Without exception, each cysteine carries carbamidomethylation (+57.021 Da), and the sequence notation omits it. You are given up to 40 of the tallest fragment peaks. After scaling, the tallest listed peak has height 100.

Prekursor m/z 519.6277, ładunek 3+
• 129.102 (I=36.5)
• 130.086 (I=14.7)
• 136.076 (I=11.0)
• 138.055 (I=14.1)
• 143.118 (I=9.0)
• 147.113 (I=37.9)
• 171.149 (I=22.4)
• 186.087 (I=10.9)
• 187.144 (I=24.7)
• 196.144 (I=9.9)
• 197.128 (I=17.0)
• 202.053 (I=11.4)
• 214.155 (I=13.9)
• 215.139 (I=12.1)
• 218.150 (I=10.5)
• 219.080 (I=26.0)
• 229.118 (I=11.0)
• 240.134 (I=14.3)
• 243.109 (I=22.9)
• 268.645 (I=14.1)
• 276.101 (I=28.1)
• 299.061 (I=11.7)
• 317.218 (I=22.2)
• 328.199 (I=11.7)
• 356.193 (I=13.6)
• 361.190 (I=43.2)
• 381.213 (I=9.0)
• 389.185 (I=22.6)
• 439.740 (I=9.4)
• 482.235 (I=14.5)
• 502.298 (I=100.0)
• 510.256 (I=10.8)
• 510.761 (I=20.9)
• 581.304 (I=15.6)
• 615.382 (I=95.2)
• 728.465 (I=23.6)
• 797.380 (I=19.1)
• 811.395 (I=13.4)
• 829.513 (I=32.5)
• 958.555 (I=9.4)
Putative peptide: EKQNVETLIGQGIK, 0.99
Modified residues: none
Formula: C67H117N19O23
Share of listed intensity explained: 62%
Bonds covered: 7 of 13
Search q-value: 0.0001
From protein: Periplasmic sugar-binding protein (rbsB, B5Y8T2)
Order taken from the database: E1-V5, G10-Q11, G12-I13
Annotated peaks:
• 129.102 (I=36.5) y(1)-H2O
• 130.086 (I=14.7) y(1)-NH3
• 136.076 (I=11.0) ?
• 138.055 (I=14.1) ?
• 143.118 (I=9.0) ?
• 147.113 (I=37.9) y(1)
• 171.149 (I=22.4) ?
• 186.087 (I=10.9) int. GQ
• 187.144 (I=24.7) int. TL-CO
• 196.144 (I=9.9) ?
• 197.128 (I=17.0) int. TL-H2O
• 202.053 (I=11.4) ?
• 214.155 (I=13.9) ?
• 215.139 (I=12.1) int. TL
• 218.150 (I=10.5) ?
• 219.080 (I=26.0) ?
• 229.118 (I=11.0) int. VE
• 240.134 (I=14.3) b(2)-H2O
• 243.109 (I=22.9) int. QN
• 268.645 (I=14.1) ?
• 276.101 (I=28.1) ?
• 299.061 (I=11.7) ?
• 317.218 (I=22.2) y(3)
• 328.199 (I=11.7) ?
• 356.193 (I=13.6) int. IGQG
• 361.190 (I=43.2) ?
• 381.213 (I=9.0) ?
• 389.185 (I=22.6) ?
• 439.740 (I=9.4) ?
• 482.235 (I=14.5) b(4)-H2O
• 502.298 (I=100.0) y(5)
• 510.256 (I=10.8) ?
• 510.761 (I=20.9) ?
• 581.304 (I=15.6) b(5)-H2O
• 615.382 (I=95.2) y(6)
• 728.465 (I=23.6) y(7)
• 797.380 (I=19.1) ?
• 811.395 (I=13.4) b(7)-H2O
• 829.513 (I=32.5) y(8)
• 958.555 (I=9.4) y(9)

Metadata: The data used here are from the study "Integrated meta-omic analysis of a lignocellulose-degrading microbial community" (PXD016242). Sample conditions: organism: SEM1b microbial consortium (Ruminiclostridium thermocellum, Coprothermobacter proteolyticus, Methanothermobacter thermautotrophicus and others); material: cells from culture; medium: spruce cellulose medium; time: 23 h. Proteolysis: trypsin. Note that the data were acquired on Q Exactive with HCD fragmentation.